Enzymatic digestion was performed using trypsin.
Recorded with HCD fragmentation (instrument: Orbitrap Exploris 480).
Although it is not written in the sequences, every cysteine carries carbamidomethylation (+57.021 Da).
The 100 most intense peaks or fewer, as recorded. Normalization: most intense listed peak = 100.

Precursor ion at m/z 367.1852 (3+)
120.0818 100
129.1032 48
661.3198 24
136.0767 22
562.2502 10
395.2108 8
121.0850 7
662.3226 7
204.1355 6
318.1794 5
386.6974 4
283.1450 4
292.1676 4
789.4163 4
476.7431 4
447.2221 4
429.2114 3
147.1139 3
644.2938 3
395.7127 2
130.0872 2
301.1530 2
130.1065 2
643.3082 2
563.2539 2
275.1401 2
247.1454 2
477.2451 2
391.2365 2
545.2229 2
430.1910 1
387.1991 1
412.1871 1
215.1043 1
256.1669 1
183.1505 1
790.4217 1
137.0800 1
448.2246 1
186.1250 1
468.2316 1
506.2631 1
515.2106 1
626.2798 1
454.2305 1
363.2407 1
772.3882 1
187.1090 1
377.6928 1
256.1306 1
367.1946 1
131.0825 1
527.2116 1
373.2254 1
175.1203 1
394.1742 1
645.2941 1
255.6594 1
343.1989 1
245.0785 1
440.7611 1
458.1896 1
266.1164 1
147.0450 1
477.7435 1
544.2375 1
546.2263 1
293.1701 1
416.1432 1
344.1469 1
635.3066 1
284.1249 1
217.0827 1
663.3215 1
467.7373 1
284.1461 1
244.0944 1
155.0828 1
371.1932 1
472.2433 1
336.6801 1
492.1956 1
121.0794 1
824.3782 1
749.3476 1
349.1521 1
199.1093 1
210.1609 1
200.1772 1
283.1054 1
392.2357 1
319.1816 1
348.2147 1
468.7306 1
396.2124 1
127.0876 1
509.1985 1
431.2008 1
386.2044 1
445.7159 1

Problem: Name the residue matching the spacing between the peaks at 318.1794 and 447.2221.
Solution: Delta = 129.0427; match: glutamate (E) (residue mass 129.0426).

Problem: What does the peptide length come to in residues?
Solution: Number of residues: 9.

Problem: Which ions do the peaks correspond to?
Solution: 120.08 immonium F | 121.09 immonium F M+1 | 129.10 y1-H2O | 130.09 y1-NH3 | 130.11 y1-H2O M+1 | 136.08 immonium Y | 137.08 immonium Y M+1 | 147.11 y1 | 186.13 y2-H2O | 187.11 y2-NH3 | 204.14 y2 | 215.10 int(VD) | 217.08 int(DE-CO) | 244.09 int(EN) | 245.08 int(DE) | 283.15 a2 | 284.15 a2 M+1 | 292.17 int(YK) | 293.17 int(YK) M+1 | 301.15 y3-NH3 | 318.18 y3 | 319.18 y3 M+1 | 343.20 int(KVD) | 344.15 int(VDE) | 386.20 y7-H2O++ | 386.70 y7-NH3++ | 387.20 y7-NH3++ M+1 | 391.24 int(YKV) | 395.21 y7++ | 395.71 y7++ M+1 | 396.21 y7++ M+2 | 416.14 int(DENG) | 429.21 y4-H2O | 447.22 y4 | 448.22 y4 M+1 | 458.19 int(VDEN) | 467.74 y8-H2O++ | 468.23 y8-NH3++ | 468.73 y8-NH3++ M+1 | 472.24 int(KVDE) | 476.74 y8++ | 477.25 y8++ M+1 | 477.74 y8++ M+2 | 506.26 int(YKVD) | 544.24 y5-H2O | 545.22 y5-NH3 | 546.23 y5-NH3 M+1 | 562.25 y5 | 563.25 y5 M+1 | 643.31 y6-H2O | 644.29 y6-NH3 | 645.29 y6-NH3 M+1 | 661.32 y6 | 662.32 y6 M+1 | 663.32 y6 M+2 | 772.39 y7-NH3 | 789.42 y7 | 790.42 y7 M+1

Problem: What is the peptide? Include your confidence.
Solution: FYKVDENGK
Confidence: 0.99